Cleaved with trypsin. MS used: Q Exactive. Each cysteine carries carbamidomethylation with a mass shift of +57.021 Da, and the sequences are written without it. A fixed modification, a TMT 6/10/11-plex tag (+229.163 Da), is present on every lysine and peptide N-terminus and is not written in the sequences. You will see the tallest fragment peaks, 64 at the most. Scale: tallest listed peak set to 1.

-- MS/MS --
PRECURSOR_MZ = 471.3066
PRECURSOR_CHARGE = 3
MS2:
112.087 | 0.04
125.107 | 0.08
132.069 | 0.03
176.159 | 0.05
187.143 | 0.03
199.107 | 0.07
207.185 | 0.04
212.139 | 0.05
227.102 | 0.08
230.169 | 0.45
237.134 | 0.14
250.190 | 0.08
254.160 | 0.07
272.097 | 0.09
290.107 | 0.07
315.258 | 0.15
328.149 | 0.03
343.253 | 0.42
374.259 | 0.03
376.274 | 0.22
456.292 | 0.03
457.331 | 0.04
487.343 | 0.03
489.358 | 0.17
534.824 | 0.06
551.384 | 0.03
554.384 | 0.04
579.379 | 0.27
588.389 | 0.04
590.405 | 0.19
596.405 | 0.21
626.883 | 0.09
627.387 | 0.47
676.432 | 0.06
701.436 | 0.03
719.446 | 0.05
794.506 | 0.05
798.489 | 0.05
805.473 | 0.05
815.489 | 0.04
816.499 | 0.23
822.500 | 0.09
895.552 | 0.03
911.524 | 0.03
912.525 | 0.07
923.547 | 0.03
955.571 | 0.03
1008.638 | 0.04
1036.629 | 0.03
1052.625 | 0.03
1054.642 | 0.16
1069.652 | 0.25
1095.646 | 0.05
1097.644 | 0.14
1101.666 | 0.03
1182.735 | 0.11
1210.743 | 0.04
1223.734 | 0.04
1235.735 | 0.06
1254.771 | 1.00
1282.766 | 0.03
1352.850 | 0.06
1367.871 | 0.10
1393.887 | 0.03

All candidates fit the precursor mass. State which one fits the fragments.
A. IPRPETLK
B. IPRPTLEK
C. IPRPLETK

IPRPETLK (A). Count of matched b and y ions: 11 for A, 8 for B and 7 for C.

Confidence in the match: 0.99
Assigned peaks: 112.09 = immonium R-NH3, 230.17 = tag ion, 315.26 = a1, 328.15 = int. PET, 343.25 = b1, 376.27 = y1, 489.36 = y2, 579.38 = b3-NH3, 590.41 = y3, 596.41 = b3, 676.43 = b4-NH3, 701.44 = y4-H2O, 719.45 = y4, 794.51 = a5, 798.49 = y5-H2O, 805.47 = b5-NH3, 816.50 = y5, 822.50 = b5, 895.55 = a6, 923.55 = b6, 955.57 = y6-NH3, 1008.64 = a7, 1036.63 = b7, 1052.63 = y7-NH3, 1069.65 = y7